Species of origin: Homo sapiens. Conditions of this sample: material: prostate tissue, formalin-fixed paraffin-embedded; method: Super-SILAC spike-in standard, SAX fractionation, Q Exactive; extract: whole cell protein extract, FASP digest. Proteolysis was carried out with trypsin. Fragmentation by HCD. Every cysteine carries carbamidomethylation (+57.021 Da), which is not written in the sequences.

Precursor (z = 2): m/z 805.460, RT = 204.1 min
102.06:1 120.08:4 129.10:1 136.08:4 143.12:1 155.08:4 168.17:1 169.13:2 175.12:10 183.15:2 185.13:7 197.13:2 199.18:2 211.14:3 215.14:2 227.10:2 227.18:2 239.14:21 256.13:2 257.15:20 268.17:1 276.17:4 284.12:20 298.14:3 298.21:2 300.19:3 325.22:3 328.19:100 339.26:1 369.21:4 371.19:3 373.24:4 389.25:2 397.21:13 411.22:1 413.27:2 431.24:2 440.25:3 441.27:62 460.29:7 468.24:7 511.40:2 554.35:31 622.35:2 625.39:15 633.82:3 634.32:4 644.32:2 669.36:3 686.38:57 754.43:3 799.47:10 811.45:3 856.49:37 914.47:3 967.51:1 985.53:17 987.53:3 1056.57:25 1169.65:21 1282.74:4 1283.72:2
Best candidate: [Acetyl]-TIAIIAEGIPEALTR
Certainty: firm
Close rivals: none close
Modifications: acetylation on the N-terminus
Theoretical neutral mass: 1608.9087 Da
Cleavages seen: 12 of 14
From protein: ATP-citrate synthase (ACLY, P53396)
Species: Homo sapiens
Precursor neutral mass: 1608.905 Da
Order taken from the database: T1-I2, P10-E11
Matched peaks: imm. E (102.06), y1 (175.12), int IP-CO (183.15), int IA (185.13), int LT-H2O (197.13), int II-CO (199.18), int IP (211.14), int LT (215.14), int PE (227.10), int II (227.18), b2-H2O (239.14), b2 (257.15), int GIP (268.17), y2 (276.17), int PEA (298.14), int IAI (298.21), a3 (300.19), b3 (328.19), int IAEG (371.19), y3 (389.25), int EGIP (397.21), int IPEA (411.22), a4 (413.27), b4 (441.27), y4 (460.29), b5 (554.35), b6 (625.39), y6-NH3 (669.36), y6 (686.38), b7 (754.43), y7 (799.47), y8 (856.49), y9 (985.53), y10 (1056.57), y11 (1169.65), y12 (1282.74)